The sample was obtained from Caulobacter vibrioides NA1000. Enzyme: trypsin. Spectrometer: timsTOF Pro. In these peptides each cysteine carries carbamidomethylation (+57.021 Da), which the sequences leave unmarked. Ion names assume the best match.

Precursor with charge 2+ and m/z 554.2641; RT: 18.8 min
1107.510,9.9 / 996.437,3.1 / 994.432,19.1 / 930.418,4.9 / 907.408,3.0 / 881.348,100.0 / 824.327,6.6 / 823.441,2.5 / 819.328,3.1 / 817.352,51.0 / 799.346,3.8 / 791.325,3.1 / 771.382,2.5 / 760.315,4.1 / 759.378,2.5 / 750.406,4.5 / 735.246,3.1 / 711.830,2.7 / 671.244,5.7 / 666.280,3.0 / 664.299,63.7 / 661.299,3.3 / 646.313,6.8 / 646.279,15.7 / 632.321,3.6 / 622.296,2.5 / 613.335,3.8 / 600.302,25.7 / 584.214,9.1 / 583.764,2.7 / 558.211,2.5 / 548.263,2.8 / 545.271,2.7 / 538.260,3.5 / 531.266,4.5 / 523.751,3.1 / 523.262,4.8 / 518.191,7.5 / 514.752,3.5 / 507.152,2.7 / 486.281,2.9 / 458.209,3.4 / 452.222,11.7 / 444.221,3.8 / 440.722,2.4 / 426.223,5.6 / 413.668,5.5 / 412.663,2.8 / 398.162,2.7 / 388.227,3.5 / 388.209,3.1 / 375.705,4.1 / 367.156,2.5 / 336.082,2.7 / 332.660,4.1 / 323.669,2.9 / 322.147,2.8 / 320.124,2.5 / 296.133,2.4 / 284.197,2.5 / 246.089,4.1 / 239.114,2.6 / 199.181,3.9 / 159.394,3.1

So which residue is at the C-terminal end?
That is lysine (K).

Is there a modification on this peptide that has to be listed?
Yes, it is modified: oxidation on M7.

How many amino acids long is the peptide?
It has 10 residues.

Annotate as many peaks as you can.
{"y4": 452.222, "y6 +PD": 664.299, "y7 +C": 824.327, "y7^2+": 412.663, "y8 +G": 881.348, "y9 +I": 994.432, "b3 +IIG": 284.197, "b4 +C": 444.221, "y6-CH4SO": 600.302, "y6-H2O": 646.279, "y8-CH4SO": 817.352, "b4-H2O": 426.223, "b5-H2O": 523.262, "a2": 199.181, "p": 1107.510, "internal PDM(+15.99)AS": 518.191}

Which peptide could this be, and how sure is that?
IIGCPDM(+15.99)ASK [high]

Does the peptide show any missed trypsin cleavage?
Zero missed sites.

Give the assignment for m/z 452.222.
m/z 452.222 is assigned as y4, that is, the last 4 residues (MASK), charge 1+.

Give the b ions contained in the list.
b3 and b4.

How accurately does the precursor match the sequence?
Calc. m/z 554.2623, error +3.3 ppm.